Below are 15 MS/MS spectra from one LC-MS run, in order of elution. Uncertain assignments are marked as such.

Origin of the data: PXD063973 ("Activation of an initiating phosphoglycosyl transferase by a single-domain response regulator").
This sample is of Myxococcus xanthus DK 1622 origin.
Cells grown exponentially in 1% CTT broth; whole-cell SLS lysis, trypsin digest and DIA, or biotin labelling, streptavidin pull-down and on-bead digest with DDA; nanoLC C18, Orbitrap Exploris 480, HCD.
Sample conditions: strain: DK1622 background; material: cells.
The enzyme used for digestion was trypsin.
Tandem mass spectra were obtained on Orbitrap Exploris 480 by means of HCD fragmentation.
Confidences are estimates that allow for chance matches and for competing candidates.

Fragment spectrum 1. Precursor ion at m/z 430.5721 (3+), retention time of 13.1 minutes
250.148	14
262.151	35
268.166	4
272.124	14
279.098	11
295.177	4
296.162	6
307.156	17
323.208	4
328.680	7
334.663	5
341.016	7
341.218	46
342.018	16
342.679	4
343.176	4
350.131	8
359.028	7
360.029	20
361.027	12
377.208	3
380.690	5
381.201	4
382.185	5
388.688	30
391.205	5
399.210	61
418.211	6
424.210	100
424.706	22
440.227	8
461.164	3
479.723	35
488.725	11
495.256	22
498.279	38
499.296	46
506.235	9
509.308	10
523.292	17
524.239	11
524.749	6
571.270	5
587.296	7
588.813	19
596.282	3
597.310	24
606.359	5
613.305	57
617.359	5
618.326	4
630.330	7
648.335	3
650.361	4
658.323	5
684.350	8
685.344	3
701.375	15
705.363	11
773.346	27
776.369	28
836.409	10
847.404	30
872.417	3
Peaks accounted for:
y3 341.218
y5 509.308
y6 606.359
y10++ 523.292
y11++ 588.813
b5 587.296
b6 684.350
b6++ 342.679
b7++ 391.205
y3-H2O 323.208
Plausible peptides:
  LMGREPPPAPPK	high, 90%
Modified residues: none | Share of listed intensity explained: 13% | Taxon: Myxococcus xanthus
Further peaks fit a co-eluting peptide: QLAEAYDVHSR, 3+, precursor 430.21. Ions: y2 262.151, y3 399.210, y4 498.279, y5 613.305, y6 776.369, y7 847.404

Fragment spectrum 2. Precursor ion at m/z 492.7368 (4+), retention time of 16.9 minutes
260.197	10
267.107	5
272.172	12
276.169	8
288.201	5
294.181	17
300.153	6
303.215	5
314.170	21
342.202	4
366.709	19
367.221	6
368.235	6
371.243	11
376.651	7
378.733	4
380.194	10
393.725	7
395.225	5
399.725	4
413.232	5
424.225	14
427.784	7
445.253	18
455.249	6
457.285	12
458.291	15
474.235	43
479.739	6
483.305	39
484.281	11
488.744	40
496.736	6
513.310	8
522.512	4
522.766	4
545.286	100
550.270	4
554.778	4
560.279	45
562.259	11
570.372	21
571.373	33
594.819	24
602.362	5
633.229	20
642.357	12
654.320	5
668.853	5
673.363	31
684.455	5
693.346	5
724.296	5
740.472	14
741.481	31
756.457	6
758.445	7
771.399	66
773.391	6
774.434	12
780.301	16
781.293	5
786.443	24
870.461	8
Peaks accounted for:
y6++ 366.709
y7++ 424.225
y8++ 488.744
y9++ 545.286
y10++ 594.819
b5 633.229
b6 780.301
y8-H2O++ 479.739
internal-VLE 342.202
Plausible peptides:
  NKDC(+57.02)DFVLEDQSVSRR	high, 90%
Modified residues: carbamidomethylation on C4 | Share of listed intensity explained: 26% | Taxon: Myxococcus xanthus

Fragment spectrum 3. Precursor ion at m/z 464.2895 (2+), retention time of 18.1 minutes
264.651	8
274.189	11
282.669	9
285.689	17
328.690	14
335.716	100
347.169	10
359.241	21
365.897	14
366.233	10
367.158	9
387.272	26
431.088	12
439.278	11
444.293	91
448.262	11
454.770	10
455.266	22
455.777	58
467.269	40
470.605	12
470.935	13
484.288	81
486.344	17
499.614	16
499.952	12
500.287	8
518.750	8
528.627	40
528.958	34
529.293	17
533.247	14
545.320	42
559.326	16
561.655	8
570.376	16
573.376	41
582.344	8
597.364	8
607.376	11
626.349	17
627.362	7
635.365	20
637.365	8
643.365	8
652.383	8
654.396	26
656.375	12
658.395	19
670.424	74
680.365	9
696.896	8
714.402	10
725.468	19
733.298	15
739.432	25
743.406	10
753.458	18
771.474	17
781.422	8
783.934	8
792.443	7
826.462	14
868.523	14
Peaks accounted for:
y2 274.189
y4 444.293
y5 559.326
y6 658.395
y7 771.474
b4 484.288
b5 597.364
b6 654.396
b7 753.458
b4-NH3 467.269
b6-NH3 637.365
a7 725.468
precursor-NH3++ 455.777
Plausible peptides:
  RLVDLGVR	very high, 99%
Modified residues: none | Share of listed intensity explained: 31% | Taxon: Myxococcus xanthus

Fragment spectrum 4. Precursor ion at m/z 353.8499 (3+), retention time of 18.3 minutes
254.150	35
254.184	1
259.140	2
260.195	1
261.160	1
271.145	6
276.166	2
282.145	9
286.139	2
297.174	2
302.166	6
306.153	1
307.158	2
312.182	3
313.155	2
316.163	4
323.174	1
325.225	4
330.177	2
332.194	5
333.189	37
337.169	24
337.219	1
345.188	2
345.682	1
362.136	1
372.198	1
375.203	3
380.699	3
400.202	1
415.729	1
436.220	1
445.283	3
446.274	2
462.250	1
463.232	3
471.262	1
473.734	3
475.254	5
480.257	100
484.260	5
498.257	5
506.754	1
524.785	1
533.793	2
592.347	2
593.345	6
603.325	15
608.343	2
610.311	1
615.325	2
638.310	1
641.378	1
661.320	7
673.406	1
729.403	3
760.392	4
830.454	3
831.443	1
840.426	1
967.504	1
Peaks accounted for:
y2 312.182
y3 498.257
y4 661.320
y5 760.392
y5++ 380.699
y7++ 473.734
y6-H2O++ 436.220
b3-H2O 282.145
Plausible peptides:
  LGEVYWHR	high, 90%
Modified residues: none | Share of listed intensity explained: 10%
Further peaks fit a co-eluting peptide: AIYVHTHFLGGAK, 4+, precursor 354.20. Ions: y4 332.194, y6 592.347, y7 729.403, y8 830.454

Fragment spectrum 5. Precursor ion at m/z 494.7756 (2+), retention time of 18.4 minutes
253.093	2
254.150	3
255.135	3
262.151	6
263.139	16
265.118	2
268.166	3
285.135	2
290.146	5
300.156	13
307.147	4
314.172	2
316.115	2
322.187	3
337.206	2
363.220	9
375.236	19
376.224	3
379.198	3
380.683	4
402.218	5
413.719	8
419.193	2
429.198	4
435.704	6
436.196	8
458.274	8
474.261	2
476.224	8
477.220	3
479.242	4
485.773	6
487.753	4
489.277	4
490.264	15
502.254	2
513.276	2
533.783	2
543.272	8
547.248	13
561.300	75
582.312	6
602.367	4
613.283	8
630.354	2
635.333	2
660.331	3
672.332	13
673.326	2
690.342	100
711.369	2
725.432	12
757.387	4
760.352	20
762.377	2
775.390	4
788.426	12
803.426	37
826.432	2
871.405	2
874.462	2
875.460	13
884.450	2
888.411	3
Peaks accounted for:
y2 262.151
y3 375.236
y4 489.277
y5 602.367
y7 788.426
y8 875.460
precursor-H2O++ 485.773
Plausible peptides:
  LSGELNLSR	high, 90%
Modified residues: none | Share of listed intensity explained: 12% | Taxon: Myxococcus xanthus
Further peaks fit a co-eluting peptide: LNHHPVQMQMPIGAEDR, 4+, precursor 493.99. Ions: y2 290.146, b4 502.254, y5 547.248, y6 660.331, y7 757.387, b7 826.432

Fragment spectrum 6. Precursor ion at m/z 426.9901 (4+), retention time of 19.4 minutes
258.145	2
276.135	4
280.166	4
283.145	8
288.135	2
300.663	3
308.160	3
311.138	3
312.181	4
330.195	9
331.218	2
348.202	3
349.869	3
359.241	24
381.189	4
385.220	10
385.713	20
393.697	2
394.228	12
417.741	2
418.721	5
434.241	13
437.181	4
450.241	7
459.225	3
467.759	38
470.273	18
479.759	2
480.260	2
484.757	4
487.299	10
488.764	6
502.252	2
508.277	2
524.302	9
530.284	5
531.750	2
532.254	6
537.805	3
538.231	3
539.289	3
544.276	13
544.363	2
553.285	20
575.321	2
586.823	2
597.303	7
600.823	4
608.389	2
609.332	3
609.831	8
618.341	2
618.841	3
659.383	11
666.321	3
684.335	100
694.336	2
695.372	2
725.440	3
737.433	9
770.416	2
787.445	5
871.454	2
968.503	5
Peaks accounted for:
y3 359.241
y4 487.299
b3 348.202
b8++ 488.764
b9++ 553.285
b10++ 609.831
y4-NH3 470.273
b3-H2O 330.195
b8-H2O++ 479.759
b9-H2O++ 544.276
b10-H2O++ 600.823
b8-H2O++ isotope 480.260
Plausible peptides:
  HPLLTREEELQLAR	high, 90%
Modified residues: none | Share of listed intensity explained: 25% | Taxon: Myxococcus xanthus

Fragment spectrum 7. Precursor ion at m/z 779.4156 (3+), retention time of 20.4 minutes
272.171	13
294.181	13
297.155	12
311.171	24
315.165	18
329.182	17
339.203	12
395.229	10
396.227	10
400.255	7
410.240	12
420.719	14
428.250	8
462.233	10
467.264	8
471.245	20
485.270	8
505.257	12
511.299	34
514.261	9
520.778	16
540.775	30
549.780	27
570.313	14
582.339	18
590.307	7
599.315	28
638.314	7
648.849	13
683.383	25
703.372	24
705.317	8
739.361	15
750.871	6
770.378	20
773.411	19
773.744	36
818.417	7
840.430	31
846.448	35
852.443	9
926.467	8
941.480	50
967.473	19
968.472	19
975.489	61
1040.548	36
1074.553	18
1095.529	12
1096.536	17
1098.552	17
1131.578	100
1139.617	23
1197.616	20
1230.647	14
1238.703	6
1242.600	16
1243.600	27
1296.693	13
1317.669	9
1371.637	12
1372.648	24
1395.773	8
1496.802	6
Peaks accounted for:
y6 703.372
y7 840.430
y7++ 420.719
y8 941.480
y8++ 471.245
y9 1040.548
y9++ 520.778
y10 1139.617
y10++ 570.313
b8 926.467
b9++ 514.261
b10 1098.552
b10++ 549.780
b11 1197.616
b11++ 599.315
b12 1296.693
b12++ 648.849
b14 1496.802
y8-H2O++ 462.233
b9-H2O++ 505.257
b10-H2O++ 540.775
b11-H2O++ 590.307
a3 315.165
precursor-H2O+++ 773.411
precursor-NH3+++ 773.744
Plausible peptides:
  EVNREQGITAVVVTHNETLAR	high, 90%
Modified residues: none | Share of listed intensity explained: 42% | Taxon: Myxococcus xanthus
Further peaks fit a co-eluting peptide: GKEFQDITNETFK, 2+, precursor 778.88. Ions: y2 294.181, y3 395.229, y5 638.314, b6 705.317, y6 739.361, y7 852.443, y8 967.473, y9 1095.529, y10 1242.600, y11 1371.637

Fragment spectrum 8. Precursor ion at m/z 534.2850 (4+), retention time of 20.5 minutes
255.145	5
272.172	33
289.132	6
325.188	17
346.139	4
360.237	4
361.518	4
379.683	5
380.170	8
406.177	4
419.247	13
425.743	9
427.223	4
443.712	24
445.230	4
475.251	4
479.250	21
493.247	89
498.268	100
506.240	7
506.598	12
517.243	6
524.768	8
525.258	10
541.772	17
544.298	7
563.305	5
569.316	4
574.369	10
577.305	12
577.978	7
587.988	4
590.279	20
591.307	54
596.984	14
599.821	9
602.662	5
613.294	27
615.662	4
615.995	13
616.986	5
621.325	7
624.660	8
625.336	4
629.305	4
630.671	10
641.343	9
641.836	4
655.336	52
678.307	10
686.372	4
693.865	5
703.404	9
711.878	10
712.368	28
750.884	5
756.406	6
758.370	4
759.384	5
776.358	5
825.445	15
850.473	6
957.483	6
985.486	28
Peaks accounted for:
y2 272.172
y4 498.268
y5 613.294
y6 712.368
y7 825.445
b6++ 379.683
b8++ 443.712
b9 985.486
b9++ 493.247
b10++ 541.772
b10+++ 361.518
b11++ 591.307
b12++ 655.336
b13++ 711.878
y2-NH3 255.145
internal-PVQ 325.188
Plausible peptides:
  TRYAEHAGVPVQIVDPEPR	high, 90%
Modified residues: none | Share of listed intensity explained: 59% | Taxon: Myxococcus xanthus

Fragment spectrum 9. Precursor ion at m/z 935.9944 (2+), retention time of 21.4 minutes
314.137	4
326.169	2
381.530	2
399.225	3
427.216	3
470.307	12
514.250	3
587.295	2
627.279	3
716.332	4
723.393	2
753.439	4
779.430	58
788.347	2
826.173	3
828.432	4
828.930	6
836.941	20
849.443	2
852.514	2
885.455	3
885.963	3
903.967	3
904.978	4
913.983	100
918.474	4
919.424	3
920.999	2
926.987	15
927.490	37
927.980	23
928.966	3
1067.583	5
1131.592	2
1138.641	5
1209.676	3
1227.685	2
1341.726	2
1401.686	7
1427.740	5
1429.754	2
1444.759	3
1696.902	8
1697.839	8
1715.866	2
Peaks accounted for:
y4 470.307
y14 1444.759
y15++ 779.430
y16++ 836.941
y17++ 885.455
b3 314.137
b4 427.216
b5 514.250
b7 716.332
b14 1401.686
b17 1696.902
y7-NH3 753.439
y8-NH3 852.514
y10-NH3 1067.583
y11-NH3 1138.641
y12-NH3 1209.676
y14-NH3 1427.740
y16-NH3++ 828.432
b6-H2O 627.279
a4 399.225
precursor-H2O++ 926.987
precursor-NH3++ 927.490
internal-PDI 326.169
y16-NH3++ isotope 828.930
y17++ isotope 885.963
Plausible peptides:
  TPDISMAASQVSGRPVVR	high, 90%
Modified residues: none | Share of listed intensity explained: 56% | Taxon: Myxococcus xanthus

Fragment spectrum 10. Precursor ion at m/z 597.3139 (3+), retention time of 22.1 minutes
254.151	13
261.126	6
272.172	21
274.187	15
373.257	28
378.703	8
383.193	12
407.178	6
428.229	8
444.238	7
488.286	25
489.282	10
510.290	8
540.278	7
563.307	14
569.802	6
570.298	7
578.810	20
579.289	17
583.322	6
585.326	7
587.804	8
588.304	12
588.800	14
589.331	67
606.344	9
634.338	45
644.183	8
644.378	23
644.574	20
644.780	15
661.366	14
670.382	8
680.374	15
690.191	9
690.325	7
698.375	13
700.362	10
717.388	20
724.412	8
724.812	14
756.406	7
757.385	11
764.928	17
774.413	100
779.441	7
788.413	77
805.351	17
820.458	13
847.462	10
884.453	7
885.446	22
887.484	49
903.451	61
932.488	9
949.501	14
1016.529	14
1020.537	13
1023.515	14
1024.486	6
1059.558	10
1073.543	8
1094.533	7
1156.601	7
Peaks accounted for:
y2 274.187
y3 373.257
y4 488.286
y5 589.331
y6 717.388
y7 774.413
y8 903.451
y10 1059.558
y11 1156.601
y11++ 578.810
b5 563.307
b6 634.338
b8 788.413
b9 887.484
b9++ 444.238
b10 1016.529
b11 1073.543
y6-NH3 700.362
y7-H2O 756.406
y7-NH3 757.385
y7-H2O++ 378.703
y8-H2O 885.446
y11-H2O++ 569.802
y11-NH3++ 570.298
a6 606.344
internal-PGV 254.151
internal-PGVE 383.193
internal-GFMA 407.178
Plausible peptides:
  KVGFMAPGVEGQTDVVR	very high, 99%
Modified residues: none | Share of listed intensity explained: 62% | Taxon: Myxococcus xanthus

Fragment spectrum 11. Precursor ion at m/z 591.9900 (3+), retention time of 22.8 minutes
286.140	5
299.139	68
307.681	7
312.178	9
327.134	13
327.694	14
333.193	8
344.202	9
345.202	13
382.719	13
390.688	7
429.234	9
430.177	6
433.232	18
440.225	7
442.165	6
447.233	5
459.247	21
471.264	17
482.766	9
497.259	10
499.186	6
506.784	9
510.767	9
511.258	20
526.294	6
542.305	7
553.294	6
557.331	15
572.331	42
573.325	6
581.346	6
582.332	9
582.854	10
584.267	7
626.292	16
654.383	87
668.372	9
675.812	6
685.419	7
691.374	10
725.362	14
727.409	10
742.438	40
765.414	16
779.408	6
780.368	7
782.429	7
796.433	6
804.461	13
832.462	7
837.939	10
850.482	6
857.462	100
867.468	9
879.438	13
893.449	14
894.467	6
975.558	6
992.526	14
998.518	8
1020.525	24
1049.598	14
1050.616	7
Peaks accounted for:
y5 557.331
y6 654.383
y6++ 327.694
y7 782.429
y10 1049.598
y15++ 837.939
b6 725.362
b8 879.438
b8++ 440.225
b9 992.526
y7-NH3 765.414
y7-H2O++ 382.719
internal-PVYHE 626.292
Plausible peptides:
  VPVYHEPGIQPPELAK	high, 90%
Modified residues: none | Share of listed intensity explained: 26% | Taxon: Myxococcus xanthus

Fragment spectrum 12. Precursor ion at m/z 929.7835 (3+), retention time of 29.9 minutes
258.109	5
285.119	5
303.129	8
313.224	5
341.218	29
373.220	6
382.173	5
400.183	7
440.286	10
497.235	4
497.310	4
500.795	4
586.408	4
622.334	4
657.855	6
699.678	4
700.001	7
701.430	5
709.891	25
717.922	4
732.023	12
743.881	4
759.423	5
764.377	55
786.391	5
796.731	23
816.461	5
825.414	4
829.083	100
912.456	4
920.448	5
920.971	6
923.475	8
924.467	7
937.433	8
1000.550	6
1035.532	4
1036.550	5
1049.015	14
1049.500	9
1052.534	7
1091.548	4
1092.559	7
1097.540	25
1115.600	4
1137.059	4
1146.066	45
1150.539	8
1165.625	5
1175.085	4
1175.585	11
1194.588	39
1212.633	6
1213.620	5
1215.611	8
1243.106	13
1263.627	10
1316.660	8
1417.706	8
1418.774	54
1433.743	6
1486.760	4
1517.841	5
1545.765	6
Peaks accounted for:
y5 586.408
y6 701.430
y7 816.461
y9++ 500.795
y10 1115.600
y12++ 622.334
y13++ 657.855
y15 1486.760
y15++ 743.881
y21++ 1049.015
y22++ 1097.540
y23++ 1146.066
y24++ 1194.588
y25++ 1243.106
b4 303.129
b5 400.183
b6 497.235
y23-H2O++ 1137.059
b4-H2O 285.119
b5-H2O 382.173
internal-ADA 258.109
Plausible peptides:
  GSASPPPPPPEATDGDAGADALDDLLGRK	high, 90%
Modified residues: none | Share of listed intensity explained: 29% | Taxon: Myxococcus xanthus
Further peaks fit a co-eluting peptide: NLLVPGVEGGVTVHIPTR, 2+, precursor 929.54. Ions: b3 341.218, y3 373.220, b4 440.286, y14 1418.774, y15 1517.841

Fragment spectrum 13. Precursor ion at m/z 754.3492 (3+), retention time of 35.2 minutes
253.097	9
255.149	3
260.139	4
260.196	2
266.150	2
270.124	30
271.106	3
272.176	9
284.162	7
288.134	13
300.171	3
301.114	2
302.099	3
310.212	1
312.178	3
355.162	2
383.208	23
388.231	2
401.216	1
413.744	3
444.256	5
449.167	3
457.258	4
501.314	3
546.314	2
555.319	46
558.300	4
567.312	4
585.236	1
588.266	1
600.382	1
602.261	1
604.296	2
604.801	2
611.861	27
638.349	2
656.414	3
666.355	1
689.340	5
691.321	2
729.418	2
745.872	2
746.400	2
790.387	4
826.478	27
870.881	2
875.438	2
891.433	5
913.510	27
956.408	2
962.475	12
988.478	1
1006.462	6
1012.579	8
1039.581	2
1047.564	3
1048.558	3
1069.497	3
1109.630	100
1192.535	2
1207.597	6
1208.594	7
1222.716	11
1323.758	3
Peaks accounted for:
y4 444.256
y5 558.300
y6 689.340
y7 790.387
y8 891.433
y9 1006.462
y10 1192.535
b6 602.261
b9 956.408
b10 1069.497
y10-NH3++ 588.266
b6-NH3 585.236
Plausible peptides:
  GLGEMNPEQLWDTTMNPATR	high, 90%
Modified residues: none | Share of listed intensity explained: 8% | Taxon: Myxococcus xanthus

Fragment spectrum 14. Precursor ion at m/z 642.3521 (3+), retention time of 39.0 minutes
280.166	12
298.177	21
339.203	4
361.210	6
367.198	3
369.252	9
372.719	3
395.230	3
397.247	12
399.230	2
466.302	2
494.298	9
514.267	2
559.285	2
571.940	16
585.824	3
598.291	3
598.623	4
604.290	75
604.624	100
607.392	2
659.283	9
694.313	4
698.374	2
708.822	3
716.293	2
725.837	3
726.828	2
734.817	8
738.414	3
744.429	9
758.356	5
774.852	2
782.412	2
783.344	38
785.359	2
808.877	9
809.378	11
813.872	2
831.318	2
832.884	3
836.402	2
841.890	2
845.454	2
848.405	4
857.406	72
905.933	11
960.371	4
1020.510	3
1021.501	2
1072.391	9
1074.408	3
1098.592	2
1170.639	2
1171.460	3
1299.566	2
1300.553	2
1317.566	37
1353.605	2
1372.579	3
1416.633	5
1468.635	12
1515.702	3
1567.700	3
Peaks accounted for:
y7 744.429
y7++ 372.719
y11 1170.639
y11++ 585.824
b4 367.198
b5 514.267
a4 339.203
Plausible peptides:
  (-17.03)-QAAIFAGLPETVPATTLNK	low, 60%

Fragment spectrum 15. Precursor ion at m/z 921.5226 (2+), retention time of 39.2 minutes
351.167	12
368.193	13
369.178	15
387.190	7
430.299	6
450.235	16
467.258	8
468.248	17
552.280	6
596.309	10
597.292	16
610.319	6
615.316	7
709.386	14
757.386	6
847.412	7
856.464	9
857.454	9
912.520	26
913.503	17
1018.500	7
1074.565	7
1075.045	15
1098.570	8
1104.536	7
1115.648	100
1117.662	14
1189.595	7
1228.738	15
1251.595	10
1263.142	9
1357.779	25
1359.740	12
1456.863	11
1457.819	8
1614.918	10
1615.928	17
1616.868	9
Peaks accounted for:
y4 430.299
y10 1115.648
y11 1228.738
y12 1357.779
y13 1456.863
y15 1614.918
b4-H2O 368.193
b4-NH3 369.178
b5-H2O 467.258
b5-NH3 468.248
b6-H2O 596.309
b6-NH3 597.292
b7-H2O 709.386
precursor-H2O++ 912.520
internal-GTVE 387.190
y15 isotope 1615.928
Plausible peptides:
  QVGTVEIPQEAFLAVLK	high, 90%
Modified residues: none | Share of listed intensity explained: 60% | Taxon: Myxococcus xanthus